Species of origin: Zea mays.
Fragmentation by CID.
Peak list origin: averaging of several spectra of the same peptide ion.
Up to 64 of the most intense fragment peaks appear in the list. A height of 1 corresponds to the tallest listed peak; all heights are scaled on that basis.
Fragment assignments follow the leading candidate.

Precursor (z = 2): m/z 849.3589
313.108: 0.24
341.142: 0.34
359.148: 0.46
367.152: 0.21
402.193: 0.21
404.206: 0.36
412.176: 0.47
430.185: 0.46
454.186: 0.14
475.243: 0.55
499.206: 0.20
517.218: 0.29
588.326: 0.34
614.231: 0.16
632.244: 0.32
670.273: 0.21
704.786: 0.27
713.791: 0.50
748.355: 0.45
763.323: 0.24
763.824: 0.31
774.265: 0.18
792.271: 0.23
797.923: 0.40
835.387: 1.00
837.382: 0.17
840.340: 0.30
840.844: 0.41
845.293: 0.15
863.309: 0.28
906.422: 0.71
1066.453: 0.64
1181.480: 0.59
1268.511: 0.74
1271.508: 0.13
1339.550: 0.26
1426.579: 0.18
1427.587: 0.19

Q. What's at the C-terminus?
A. Lysine (K).

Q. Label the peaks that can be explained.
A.
ion	m/z
y4	404.21
y5	475.24
y6	588.33
y7	748.36
y8	835.39
y9	906.42
y10	1066.45
y11	1181.48
y12	1268.51
y13	1339.55
y13++	670.27
y14	1426.58
y14++	713.79
y15++	763.32
b4	359.15
b5	430.19
b6	517.22
b7	632.24
b8	792.27
b9	863.31
y14-H2O++	704.79
b4-H2O	341.14
b5-H2O	412.18
b6-H2O	499.21
b7-H2O	614.23
b8-H2O	774.27
b9-H2O	845.29
a5	402.19
precursor-H2O++	840.34
precursor-NH3++	840.84
y15++ 13C	763.82
y14 13C	1427.59

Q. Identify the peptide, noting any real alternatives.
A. GDVSASDC[+57.0215]ASC[+57.0215]LADAAK, 0.99

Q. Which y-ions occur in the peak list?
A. y4, y5, y6, y7, y8, y9, y10, y11, y12, y13, y14 and y15.

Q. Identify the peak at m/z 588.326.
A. m/z: 588.326 | Ion: y6 | Description: the last 6 residues (LADAAK), charge 1+

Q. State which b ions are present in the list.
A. b4, b5, b6, b7, b8 and b9.

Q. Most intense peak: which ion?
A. At m/z 835.387: y8, corresponding to the last 8 residues (SCLADAAK), charge 1+.